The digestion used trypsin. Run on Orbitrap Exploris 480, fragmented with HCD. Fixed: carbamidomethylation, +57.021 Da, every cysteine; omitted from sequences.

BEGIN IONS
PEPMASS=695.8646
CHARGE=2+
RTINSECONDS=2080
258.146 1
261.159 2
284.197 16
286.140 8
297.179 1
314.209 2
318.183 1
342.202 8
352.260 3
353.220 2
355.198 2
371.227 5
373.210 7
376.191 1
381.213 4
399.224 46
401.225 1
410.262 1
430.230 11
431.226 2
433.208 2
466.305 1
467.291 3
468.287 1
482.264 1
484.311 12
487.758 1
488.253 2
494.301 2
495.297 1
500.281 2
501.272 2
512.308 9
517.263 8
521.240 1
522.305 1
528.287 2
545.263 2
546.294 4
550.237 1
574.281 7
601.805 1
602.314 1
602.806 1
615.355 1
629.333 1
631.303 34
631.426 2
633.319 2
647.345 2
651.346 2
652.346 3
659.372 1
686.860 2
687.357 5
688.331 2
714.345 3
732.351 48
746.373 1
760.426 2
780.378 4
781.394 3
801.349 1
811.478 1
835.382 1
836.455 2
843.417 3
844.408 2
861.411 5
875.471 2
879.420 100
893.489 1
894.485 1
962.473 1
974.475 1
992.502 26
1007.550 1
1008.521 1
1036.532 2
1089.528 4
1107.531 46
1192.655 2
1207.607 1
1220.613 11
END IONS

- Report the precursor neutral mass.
  That works out to 1389.715 Da: (m/z − 1.00728) × 2.

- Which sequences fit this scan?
  #1 GLLDIFTGGSGPEK: firm, 99%

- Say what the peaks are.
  {"879.420": "y9", "732.351": "y8", "1107.531": "y11", "399.224": "b4", "631.303": "y7", "992.502": "y10", "284.197": "b3", "484.311": "a5", "430.230": "y4", "1220.613": "y12", "512.308": "b5", "342.202": "int LLD", "517.263": "y5", "373.210": "y3", "574.281": "y6", "861.411": "y9-H2O", "371.227": "a4", "687.357": "precursor-NH3^2+", "381.213": "b4-H2O", "1089.528": "y11-H2O", "714.345": "y8-H2O", "494.301": "b5-H2O", "686.860": "precursor-H2O^2+", "261.159": "int IF", "545.263": "y11-H2O^2+", "355.198": "y3-H2O", "760.426": "b7", "258.146": "y2-H2O", "659.372": "b6", "601.805": "y12-H2O^2+"}

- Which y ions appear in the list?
  y3, y4, y5, y6, y7, y8, y9, y10, y11 and y12.

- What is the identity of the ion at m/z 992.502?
  m/z 992.502 is labelled y10, which refers to the last 10 residues (IFTGGSGPEK), charge 1+.

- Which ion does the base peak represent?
  m/z: 879.420 | Ion: y9 | Description: the last 9 residues (FTGGSGPEK), charge 1+